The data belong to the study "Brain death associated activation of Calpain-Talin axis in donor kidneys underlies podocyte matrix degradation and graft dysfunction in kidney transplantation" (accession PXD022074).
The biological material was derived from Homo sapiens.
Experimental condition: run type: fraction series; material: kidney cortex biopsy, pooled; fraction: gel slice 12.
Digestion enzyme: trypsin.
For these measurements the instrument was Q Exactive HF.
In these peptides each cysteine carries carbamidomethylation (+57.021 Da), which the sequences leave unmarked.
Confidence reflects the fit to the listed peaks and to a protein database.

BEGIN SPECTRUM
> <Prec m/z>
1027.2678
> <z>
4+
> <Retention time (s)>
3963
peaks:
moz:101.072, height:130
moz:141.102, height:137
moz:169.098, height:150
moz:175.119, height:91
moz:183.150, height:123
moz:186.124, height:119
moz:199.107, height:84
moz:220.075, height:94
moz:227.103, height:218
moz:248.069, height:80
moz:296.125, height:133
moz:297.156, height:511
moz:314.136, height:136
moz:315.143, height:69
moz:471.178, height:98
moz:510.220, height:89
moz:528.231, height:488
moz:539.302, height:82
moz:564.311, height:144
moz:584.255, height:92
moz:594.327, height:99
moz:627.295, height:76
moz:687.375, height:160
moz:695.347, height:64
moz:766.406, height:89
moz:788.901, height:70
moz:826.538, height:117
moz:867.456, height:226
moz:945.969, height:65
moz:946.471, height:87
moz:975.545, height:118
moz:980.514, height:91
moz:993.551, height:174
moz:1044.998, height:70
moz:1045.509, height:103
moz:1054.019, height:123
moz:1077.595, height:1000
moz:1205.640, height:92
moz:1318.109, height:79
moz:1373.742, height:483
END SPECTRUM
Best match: EILHAMGKIPEDEIWQSEPESVDVPAQPITTTFLER
Reliability: highly likely
Could also be: none in contention
Formula: C183H285N45O60S; Matched intensity: 88%; Bond coverage: 12 of 35; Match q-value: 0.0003; Protein's organism: Homo sapiens; Order taken from the database: E1-A5, G7-I9, P10-I14, W15-Q16, S17-E18, P19-V24, P25-A26, P28-I29, T31-E35
Matched peaks:
175.119  y1
766.406  y6
867.456  y7
1077.595  y9
539.302  y9^2
1205.640  y10
1373.742  y12
687.375  y12^2
564.311  b5
695.347  b6
993.551  b9
788.901  b14^2
945.969  b16^2
1054.019  b18^2
594.327  y10-H2O^2
975.545  b9-H2O
1044.998  b18-H2O^2
1045.509  b18-NH3^2
141.102  internal PA-CO
169.098  internal PA
186.124  internal GK
199.107  internal PE-CO
227.103  internal PE
296.125  internal SEP-H2O
297.156  internal PAQ
314.136  internal SEP
315.143  internal WQ
528.231  internal PESVD
584.255  internal PEDEI
627.295  internal PESVDV
101.072  imm(Q)
946.471  b16^2 iso1